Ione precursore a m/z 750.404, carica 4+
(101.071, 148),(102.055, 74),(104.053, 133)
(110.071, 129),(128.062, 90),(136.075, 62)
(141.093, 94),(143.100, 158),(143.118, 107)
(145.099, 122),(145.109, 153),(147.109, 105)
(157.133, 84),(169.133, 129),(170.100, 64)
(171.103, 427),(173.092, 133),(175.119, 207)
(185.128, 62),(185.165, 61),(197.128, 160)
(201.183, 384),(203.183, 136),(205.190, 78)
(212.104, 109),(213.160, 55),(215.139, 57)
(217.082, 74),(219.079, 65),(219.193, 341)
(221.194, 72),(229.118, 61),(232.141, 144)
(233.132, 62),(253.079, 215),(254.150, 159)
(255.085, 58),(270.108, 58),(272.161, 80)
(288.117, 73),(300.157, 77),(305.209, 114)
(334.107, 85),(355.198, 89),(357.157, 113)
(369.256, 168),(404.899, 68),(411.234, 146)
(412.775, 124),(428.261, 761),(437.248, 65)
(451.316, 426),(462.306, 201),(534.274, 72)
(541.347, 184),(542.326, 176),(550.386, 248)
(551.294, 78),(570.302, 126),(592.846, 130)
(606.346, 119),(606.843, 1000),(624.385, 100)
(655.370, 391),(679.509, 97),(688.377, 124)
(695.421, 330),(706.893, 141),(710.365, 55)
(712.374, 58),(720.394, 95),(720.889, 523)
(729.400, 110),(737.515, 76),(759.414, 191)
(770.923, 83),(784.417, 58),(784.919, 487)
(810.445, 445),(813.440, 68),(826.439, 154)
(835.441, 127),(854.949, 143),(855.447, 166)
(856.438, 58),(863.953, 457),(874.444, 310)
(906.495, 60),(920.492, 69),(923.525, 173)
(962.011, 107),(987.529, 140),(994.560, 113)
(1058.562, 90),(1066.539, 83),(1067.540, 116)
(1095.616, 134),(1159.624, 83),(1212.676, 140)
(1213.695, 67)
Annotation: 606.843 = b5²⁺, 428.261 = y4, 720.889 = b7²⁺, 784.919 = b8²⁺, 863.953 = b10²⁺, 810.445 = y8-CH4SO, 655.370 = b6²⁺, 695.421 = y7-CH4SO, 874.444 = y8, 175.119 = y1, 462.306 = b3²⁺, 759.414 = y7, 541.347 = y5, 542.326 = b4²⁺, 923.525 = y9-CH4SO, 369.256 = b1²⁺, 855.447 = b10-NH3²⁺, 197.128 = int(PV), 254.150 = int(PVG), 826.439 = b9-H2O²⁺, 101.071 = Q immonium, 411.234 = y4-NH3, 232.141 = y2, 854.949 = b10-H2O²⁺, 706.893 = y14-H2O²⁺, 1212.676 = b5, 987.529 = y9, 1095.616 = y11-CH4SO, 173.092 = int(TA), 104.053 = M immonium, 169.133 = int(PV-CO), 835.441 = b9²⁺, 412.775 = b2²⁺, 688.377 = y6, 305.209 = intact tag, 357.157 = int(PMQ), 994.560 = y10-CH4SO, 962.011 = b12-H2O²⁺, 1058.562 = y10, 334.107 = int(DAM[Oxidation]), 157.133 = int(AI-CO), 770.923 = y15-H2O²⁺, 1159.624 = y11, 272.161 = int(TGI), 300.157 = int(AID), 737.515 = b1, 102.055 = E immonium, 920.492 = b11²⁺, 219.079 = int(AM[Oxidation]), 185.128 = int(AI), 229.118 = int(ID), 856.438 = y8-H2O, 712.374 = b7-NH3²⁺, 215.139 = int(IT)
Suggested sequence: [iTRAQ8plex]-K[iTRAQ8plex]SVC[Carbamidomethyl]EPMQTGITAIDAM[Oxidation]IPVGR - 0.99
Chemical formula: C114[13C]14H220N34[15N]2O39S3
Calculated mass: 2997.5911 Da
Share of listed intensity explained: 64%
Bonds covered: 20 of 21
From protein: ATP synthase subunit alpha (atpA, B0JWV1)
Taxon: Microcystis aeruginosa
Measured neutral mass: 2997.587 Da
Residues whose order the peaks leave open: P19-V20

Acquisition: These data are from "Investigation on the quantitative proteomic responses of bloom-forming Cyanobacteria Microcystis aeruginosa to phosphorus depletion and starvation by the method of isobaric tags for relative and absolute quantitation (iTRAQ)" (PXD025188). Derived from Microcystis aeruginosa. Protein digestion was performed with trypsin. MS2 spectra: HCD, acquired on Q Exactive HF.